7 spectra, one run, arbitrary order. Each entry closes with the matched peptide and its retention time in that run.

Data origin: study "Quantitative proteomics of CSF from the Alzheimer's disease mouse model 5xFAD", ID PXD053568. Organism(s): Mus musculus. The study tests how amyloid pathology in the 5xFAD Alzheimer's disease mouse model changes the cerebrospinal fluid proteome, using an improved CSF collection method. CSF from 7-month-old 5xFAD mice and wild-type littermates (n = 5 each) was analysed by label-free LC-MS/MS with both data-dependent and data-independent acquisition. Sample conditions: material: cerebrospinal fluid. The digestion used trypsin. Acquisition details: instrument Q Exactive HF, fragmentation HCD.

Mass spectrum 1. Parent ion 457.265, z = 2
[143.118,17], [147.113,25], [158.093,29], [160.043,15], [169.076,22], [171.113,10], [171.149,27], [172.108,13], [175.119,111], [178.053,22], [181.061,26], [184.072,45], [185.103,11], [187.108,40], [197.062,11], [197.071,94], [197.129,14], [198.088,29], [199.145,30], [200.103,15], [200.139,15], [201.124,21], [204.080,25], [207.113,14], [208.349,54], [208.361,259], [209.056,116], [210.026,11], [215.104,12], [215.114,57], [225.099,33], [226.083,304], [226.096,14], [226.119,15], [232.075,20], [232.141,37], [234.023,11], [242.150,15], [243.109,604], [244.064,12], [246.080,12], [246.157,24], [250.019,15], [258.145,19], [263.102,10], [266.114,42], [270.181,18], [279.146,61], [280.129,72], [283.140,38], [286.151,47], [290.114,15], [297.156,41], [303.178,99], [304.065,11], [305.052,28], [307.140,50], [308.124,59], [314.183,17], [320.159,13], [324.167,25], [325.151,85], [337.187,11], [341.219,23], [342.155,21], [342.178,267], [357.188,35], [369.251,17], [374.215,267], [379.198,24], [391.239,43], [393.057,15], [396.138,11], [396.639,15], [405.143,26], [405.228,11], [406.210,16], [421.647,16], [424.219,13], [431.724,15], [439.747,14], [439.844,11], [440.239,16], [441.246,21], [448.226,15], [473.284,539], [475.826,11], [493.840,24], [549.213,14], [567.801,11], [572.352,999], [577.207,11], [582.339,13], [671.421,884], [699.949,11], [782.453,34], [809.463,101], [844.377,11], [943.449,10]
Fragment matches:
- internal-VA-CO, 143.118
- y1-NH3, 158.093
- internal-VA, 171.113
- internal-VV-CO, 171.149
- y1, 175.119
- internal-VV, 199.145
- internal-AAG, 200.103
- a2, 215.114
- b2-H2O, 225.099
- b2-NH3, 226.083
- y2, 232.141
- internal-VAA, 242.150
- b2, 243.109
- internal-VVA, 270.181
- y3-NH3, 286.151
- y3, 303.178
- a3, 314.183
- b3-H2O, 324.167
- b3-NH3, 325.151
- internal-VVAA, 341.219
- b3, 342.178
- y4-NH3, 357.188
- internal-VVVA, 369.251
- y4, 374.215
- b4-NH3, 424.219
- b4, 441.246
- y5, 473.284
- y6, 572.352
- y7, 671.421
- y8-NH3, 782.453
Candidate peptides:
1. NQVVVAAGR - 0.99
Retention time: 24.3 min

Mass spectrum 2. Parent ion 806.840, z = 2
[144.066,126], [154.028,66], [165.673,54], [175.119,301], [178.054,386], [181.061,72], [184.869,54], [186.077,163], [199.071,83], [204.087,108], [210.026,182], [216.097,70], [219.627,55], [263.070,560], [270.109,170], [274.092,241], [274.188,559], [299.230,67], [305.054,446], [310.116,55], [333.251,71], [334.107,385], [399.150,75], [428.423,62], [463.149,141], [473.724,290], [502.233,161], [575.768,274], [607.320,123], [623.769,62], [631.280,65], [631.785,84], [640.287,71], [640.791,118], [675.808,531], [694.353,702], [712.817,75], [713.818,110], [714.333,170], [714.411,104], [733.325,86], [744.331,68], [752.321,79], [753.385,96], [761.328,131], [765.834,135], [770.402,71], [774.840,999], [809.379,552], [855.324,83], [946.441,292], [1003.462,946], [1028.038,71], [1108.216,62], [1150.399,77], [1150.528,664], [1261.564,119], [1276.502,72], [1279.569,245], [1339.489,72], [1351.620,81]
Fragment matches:
- y1, 175.119
- b2-CH4SO, 199.071
- b2, 263.070
- b3-CH4SO, 270.109
- y2, 274.188
- internal-GHD, 310.116
- b3, 334.107
- b4-CH4SO, 399.150
- b4, 463.149
- y8²⁺, 473.724
- y9²⁺, 502.233
- y10²⁺, 575.768
- y5, 607.320
- y11-H2O²⁺, 631.280
- y11-H2O²⁺ iso1, 631.785
- y11²⁺, 640.287
- y12²⁺, 675.808
- y6, 694.353
- y13²⁺, 733.325
- prec-CH4SO²⁺, 774.840
- y7, 809.379
- b8-CH4SO, 855.324
- y8, 946.441
- y9, 1003.462
- y10, 1150.528
- y11-H2O, 1261.564
- y11, 1279.569
- b12, 1339.489
Candidate peptides:
1. M(ox)DAEFGHDSGFEVR - 0.99
Retention time: 50.9 min

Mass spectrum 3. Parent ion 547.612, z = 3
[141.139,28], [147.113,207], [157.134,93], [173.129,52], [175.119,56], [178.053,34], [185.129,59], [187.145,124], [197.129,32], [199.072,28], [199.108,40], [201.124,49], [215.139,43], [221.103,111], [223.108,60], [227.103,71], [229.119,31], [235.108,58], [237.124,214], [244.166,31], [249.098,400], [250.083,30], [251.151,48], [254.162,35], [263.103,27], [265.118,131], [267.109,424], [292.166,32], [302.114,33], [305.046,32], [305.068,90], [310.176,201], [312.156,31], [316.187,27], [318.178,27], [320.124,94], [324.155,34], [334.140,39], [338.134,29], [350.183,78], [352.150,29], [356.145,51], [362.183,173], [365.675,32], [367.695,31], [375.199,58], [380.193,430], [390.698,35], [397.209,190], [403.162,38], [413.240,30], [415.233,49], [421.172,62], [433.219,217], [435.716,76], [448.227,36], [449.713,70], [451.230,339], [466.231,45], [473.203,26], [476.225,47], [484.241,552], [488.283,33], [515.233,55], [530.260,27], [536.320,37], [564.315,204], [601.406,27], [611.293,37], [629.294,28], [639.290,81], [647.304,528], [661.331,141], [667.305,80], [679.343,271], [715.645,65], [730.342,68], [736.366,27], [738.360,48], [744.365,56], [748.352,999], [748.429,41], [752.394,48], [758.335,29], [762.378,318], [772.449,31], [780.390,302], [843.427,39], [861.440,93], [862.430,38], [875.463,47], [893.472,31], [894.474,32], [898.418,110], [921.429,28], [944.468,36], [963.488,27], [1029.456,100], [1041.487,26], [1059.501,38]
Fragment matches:
- y1, 147.113
- internal-IA-CO, 157.134
- internal-IA, 185.129
- internal-TL-CO, 187.145
- internal-TL-H2O, 197.129
- y3²⁺, 199.108
- internal-LD-CO, 201.124
- internal-TL, 215.139
- internal-LD, 229.119
- internal-TY-CO, 237.124
- b2-H2O, 249.098
- internal-HI, 251.151
- internal-TY, 265.118
- b2, 267.109
- y2-H2O, 292.166
- y2, 310.176
- internal-TLT, 316.187
- internal-YSS-H2O, 320.124
- y5²⁺, 324.155
- internal-TYS-H2O, 334.140
- internal-YSS, 338.134
- internal-TYS, 352.150
- b3-H2O, 362.183
- y6-H2O²⁺, 365.675
- b3, 380.193
- b7²⁺, 390.698
- y3, 397.209
- internal-IALD, 413.240
- b4-H2O, 433.219
- b4, 451.230
- y4-H2O, 466.231
- y4, 484.241
- y9-H2O²⁺, 530.260
- a5, 536.320
- b5, 564.315
- y5-H2O, 629.294
- y5, 647.304
- b6-H2O, 661.331
- b6, 679.343
- y6-H2O, 730.342
- y6, 748.352
- a7, 752.394
- b7-H2O, 762.378
- b7, 780.390
- y7-H2O, 843.427
- y7, 861.440
- b8-H2O, 875.463
- b8, 893.472
- b8 iso1, 894.474
- y8-H2O, 944.468
- y9-H2O, 1059.501
Candidate peptides:
1. EHIALDTLTYSSYK - 0.99
Retention time: 68.1 min

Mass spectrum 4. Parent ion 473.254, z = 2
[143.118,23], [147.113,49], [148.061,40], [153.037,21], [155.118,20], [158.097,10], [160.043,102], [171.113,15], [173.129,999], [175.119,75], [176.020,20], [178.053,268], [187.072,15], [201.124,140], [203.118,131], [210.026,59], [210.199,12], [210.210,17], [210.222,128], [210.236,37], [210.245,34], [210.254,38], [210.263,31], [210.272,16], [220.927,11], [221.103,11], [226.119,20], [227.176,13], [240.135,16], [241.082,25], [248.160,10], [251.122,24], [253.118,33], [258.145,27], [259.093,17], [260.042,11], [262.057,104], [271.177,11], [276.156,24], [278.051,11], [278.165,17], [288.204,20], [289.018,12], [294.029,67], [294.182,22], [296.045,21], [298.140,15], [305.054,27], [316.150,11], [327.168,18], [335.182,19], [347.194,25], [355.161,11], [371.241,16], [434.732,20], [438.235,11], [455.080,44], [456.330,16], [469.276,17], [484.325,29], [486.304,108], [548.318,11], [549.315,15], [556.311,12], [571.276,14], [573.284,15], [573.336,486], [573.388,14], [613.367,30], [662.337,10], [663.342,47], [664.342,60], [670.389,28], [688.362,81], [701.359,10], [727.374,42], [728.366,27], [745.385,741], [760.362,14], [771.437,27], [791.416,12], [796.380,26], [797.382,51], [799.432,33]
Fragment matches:
- internal-LG-CO, 143.118
- internal-LG, 171.113
- a2, 173.129
- y1, 175.119
- b2, 201.124
- b3-H2O, 240.135
- b3, 258.145
- y2-NH3, 271.177
- y5-H2O²⁺, 278.165
- y2, 288.204
- b4-H2O, 355.161
- y3-H2O, 371.241
- y4-NH3, 469.276
- y4, 486.304
- y5-NH3, 556.311
- y5, 573.336
- y6, 688.362
- y7-H2O, 727.374
- y7, 745.385
Candidate peptides:
1. SLGDSPTLR - 0.99
Retention time: 37.0 min

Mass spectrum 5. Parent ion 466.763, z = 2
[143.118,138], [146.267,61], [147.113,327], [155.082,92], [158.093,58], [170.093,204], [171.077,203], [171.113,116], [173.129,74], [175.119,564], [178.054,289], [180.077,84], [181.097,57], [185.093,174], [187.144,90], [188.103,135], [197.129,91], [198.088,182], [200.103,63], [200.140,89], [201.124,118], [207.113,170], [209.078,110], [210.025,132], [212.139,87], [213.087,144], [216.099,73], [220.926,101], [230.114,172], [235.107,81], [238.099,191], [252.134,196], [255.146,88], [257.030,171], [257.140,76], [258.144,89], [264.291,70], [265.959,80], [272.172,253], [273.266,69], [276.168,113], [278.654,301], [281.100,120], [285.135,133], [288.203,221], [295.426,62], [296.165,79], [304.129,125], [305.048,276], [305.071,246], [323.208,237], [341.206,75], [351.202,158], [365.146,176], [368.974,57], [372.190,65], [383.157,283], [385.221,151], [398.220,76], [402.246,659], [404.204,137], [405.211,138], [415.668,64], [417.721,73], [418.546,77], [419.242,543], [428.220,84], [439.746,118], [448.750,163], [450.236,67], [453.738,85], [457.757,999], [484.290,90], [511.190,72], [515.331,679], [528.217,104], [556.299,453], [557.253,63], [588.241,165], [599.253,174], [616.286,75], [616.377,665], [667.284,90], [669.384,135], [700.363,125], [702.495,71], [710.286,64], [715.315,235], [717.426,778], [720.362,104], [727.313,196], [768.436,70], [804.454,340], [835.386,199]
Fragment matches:
- y1-NH3, 158.093
- y1, 175.119
- a2, 188.103
- b2-H2O, 198.088
- b2, 216.099
- y2, 288.203
- y3-NH3, 385.221
- y3, 402.246
- prec-H2O²⁺, 457.757
- y4, 515.331
- y5, 616.377
- y6, 717.426
- y7, 804.454
Candidate peptides:
1. QSTTLNLR - 0.99
Retention time: 35.6 min

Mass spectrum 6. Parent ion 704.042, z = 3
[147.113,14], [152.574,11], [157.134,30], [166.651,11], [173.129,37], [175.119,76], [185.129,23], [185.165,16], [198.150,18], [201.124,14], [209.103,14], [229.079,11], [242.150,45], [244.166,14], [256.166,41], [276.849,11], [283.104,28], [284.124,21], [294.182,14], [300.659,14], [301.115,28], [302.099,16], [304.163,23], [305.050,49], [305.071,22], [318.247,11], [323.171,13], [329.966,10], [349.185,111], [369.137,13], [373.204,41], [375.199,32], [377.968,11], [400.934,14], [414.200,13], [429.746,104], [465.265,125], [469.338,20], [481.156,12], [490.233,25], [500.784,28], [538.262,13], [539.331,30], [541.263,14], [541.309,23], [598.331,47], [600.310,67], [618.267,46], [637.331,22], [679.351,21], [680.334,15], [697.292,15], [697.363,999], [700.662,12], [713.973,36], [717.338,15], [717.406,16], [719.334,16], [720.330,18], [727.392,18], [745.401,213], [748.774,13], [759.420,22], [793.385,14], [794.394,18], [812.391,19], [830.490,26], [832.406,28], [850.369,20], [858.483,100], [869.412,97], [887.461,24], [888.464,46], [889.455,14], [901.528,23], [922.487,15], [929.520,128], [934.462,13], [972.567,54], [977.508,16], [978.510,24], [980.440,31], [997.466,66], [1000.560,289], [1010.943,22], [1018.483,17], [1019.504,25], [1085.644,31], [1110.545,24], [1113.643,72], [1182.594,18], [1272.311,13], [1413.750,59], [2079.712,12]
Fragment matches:
- internal-AL-CO, 157.134
- y1, 175.119
- internal-AL, 185.129
- internal-LQ, 242.150
- internal-AAL, 256.166
- y5²⁺, 300.659
- internal-QGD, 301.115
- y2, 304.163
- internal-PPQ, 323.171
- y6²⁺, 349.185
- b7²⁺, 373.204
- y3, 375.199
- internal-LQGD, 414.200
- b8²⁺, 429.746
- b9²⁺, 465.265
- y9-H2O²⁺, 490.233
- b10²⁺, 500.784
- b5, 541.309
- b6, 598.331
- y5, 600.310
- y6-H2O, 679.351
- y6-NH3, 680.334
- y6, 697.363
- a7, 717.406
- b7-H2O, 727.392
- b7, 745.401
- y7, 812.391
- a8, 830.490
- b8, 858.483
- y8, 869.412
- a9, 901.528
- b9, 929.520
- a10, 972.567
- y19²⁺, 977.508
- y9-NH3, 980.440
- y9, 997.466
- b10, 1000.560
- a11, 1085.644
- y10, 1110.545
- b11, 1113.643
- b14, 1413.750
Candidate peptides:
1. RAALEGFLAALQGDPPQAER - 0.99
Retention time: 100.7 min

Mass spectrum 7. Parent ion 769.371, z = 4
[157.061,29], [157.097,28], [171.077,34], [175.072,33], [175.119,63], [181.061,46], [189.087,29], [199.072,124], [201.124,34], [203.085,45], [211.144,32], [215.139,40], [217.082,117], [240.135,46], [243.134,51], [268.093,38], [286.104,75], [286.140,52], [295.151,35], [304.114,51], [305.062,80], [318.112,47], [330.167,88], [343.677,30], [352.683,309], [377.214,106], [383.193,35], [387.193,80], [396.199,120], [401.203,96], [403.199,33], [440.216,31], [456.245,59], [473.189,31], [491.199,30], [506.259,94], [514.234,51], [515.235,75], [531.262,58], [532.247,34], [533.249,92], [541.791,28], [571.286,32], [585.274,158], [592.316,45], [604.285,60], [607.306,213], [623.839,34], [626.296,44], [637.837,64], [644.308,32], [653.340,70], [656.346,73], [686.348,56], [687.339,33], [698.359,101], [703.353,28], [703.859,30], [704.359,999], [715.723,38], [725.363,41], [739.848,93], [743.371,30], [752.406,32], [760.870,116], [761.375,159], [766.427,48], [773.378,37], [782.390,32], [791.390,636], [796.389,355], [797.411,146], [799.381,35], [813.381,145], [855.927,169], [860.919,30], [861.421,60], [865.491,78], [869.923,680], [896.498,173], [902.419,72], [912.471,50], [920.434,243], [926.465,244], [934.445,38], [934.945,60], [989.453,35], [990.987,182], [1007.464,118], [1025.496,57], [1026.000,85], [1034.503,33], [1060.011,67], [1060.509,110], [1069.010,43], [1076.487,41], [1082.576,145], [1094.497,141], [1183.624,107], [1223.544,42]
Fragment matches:
- internal-SS-H2O, 157.061
- internal-SS, 175.072
- y1, 175.119
- internal-ES-CO, 189.087
- internal-ES-H2O, 199.072
- b2, 211.144
- internal-LE-CO, 215.139
- internal-ES, 217.082
- internal-PAA, 240.135
- internal-LE, 243.134
- internal-ESS-H2O, 286.104
- internal-SPT, 286.140
- y5-H2O²⁺, 295.151
- internal-ESS, 304.114
- internal-MDA, 318.112
- internal-LES, 330.167
- y6-H2O²⁺, 343.677
- y6²⁺, 352.683
- y3, 377.214
- y7-H2O²⁺, 387.193
- y7²⁺, 396.199
- internal-PAAY, 403.199
- y4, 506.259
- b15³⁺, 531.262
- y5, 607.306
- b12²⁺, 637.837
- b6, 653.340
- y6-H2O, 686.348
- b13²⁺, 703.353
- b13²⁺ iso1, 703.859
- y6, 704.359
- b14²⁺, 760.870
- b14²⁺ iso1, 761.375
- b7, 766.427
- y7-H2O, 773.378
- y7, 791.390
- b15²⁺, 796.389
- b16-H2O²⁺, 860.919
- b16-H2O²⁺ iso1, 861.421
- b8, 865.491
- b16²⁺, 869.923
- y8-H2O, 902.419
- y8, 920.434
- b17²⁺, 926.465
- y9-H2O, 989.453
- b18²⁺, 990.987
- y9, 1007.464
- b19-H2O²⁺, 1025.496
- b19-H2O²⁺ iso1, 1026.000
- b19²⁺, 1034.503
- b20-H2O²⁺, 1069.010
- y10-H2O, 1076.487
- y10, 1094.497
- y11, 1223.544
Candidate peptides:
1. IPAAYHLVSQGHMDAFLESSESPTETTR - 0.99
Retention time: 81.9 min